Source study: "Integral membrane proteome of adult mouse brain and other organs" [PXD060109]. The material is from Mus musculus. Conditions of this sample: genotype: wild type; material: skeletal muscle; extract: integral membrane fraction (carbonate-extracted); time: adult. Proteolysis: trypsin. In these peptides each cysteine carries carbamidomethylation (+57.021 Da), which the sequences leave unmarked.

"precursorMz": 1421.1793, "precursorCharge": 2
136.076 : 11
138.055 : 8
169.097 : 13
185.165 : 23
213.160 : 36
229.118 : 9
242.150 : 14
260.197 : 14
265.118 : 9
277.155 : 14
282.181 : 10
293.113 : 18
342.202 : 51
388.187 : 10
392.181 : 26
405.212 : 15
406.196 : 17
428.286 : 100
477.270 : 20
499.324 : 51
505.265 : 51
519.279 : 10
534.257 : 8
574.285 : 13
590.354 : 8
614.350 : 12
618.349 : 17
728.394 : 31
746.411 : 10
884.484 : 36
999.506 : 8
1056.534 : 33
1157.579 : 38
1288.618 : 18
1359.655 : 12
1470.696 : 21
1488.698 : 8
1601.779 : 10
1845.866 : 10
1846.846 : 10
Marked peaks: imm Y = 136.076; AP internal = 169.097; a2 = 185.165; b2 = 213.160; VE internal = 229.118; LQ internal = 242.150; y2 = 260.197; EY-CO internal = 265.118; YL internal = 277.155; PAL internal = 282.181; EY internal = 293.113; b3 = 342.202; EYL-H2O internal = 388.187; VEY internal = 392.181; YLQ internal = 405.212; EYL internal = 406.196; y4 = 428.286; a4 = 477.270; y5 = 499.324; b4 = 505.265; EYLQ internal = 534.257; a5 = 590.354; y6 = 614.350; b5 = 618.349; y7 = 728.394; b6 = 746.411; y9 = 884.484; y10 = 999.506; y11 = 1056.534; y12 = 1157.579; y13 = 1288.618; y14 = 1359.655; y15-H2O = 1470.696; y15 = 1488.698; y16 = 1601.779; y18 = 1845.866
Proposed sequence: IVEYLQSYDEIT[+27.9949]AMTGDGVNDAPALK - 90%
Modified residues: formylation on T12
Molecular formula: C124H193N29O45S
Calculated mass: 2840.3426 Da
Precursor error: +0.5 ppm
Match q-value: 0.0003
Source protein: Sarcoplasmic/endoplasmic reticulum calcium ATPase 1 (Atp2a1, Q8R429)
Location: 687-712
Organism: Mus musculus
Measured neutral mass: 2840.344 Da
Residues whose order the peaks leave open: I1-V2, S7-Y8, D9-E10, G18-V19, P23-A24, L25-K26